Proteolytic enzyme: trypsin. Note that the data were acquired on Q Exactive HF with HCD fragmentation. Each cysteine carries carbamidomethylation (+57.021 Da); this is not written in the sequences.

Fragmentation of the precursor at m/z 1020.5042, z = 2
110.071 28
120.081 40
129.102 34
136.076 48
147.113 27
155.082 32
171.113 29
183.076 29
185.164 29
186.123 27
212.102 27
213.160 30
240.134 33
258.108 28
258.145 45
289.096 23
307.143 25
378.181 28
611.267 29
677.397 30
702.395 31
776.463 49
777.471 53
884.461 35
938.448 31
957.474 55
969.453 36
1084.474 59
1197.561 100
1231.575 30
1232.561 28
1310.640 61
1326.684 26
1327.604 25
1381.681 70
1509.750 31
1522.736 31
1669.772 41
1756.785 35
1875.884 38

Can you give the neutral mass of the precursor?
The calculation (m/z − 1.00728) × 2 returns 2038.994 Da.

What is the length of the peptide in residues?
The peptide has 18 residues.

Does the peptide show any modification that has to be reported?
No, none.

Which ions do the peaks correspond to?
y1: 147.113
y5: 611.267
y8: 969.453
y9: 1084.474
y10: 1197.561
y11: 1310.640
y12: 1381.681
y13: 1509.750
y14: 1669.772
b2: 171.113
b3: 258.145
y1-H2O: 129.102
b3-H2O: 240.134
b17-H2O: 1875.884
b17-H2O^2: 938.448
KG internal: 186.123
CQ internal: 289.096
immonium Y: 136.076

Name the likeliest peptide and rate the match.
- GISLCQAILDETKGDYEK [0.99]

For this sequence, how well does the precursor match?
Referenced to the computed m/z of 1020.5013, the error is +2.8 ppm.

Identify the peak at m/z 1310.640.
The peak at m/z 1310.640 is assigned to y11, which represents the last 11 residues (ILDETKGDYEK), charge 1+.

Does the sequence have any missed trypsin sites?
Yes, 1; the enzyme did not cut after K13.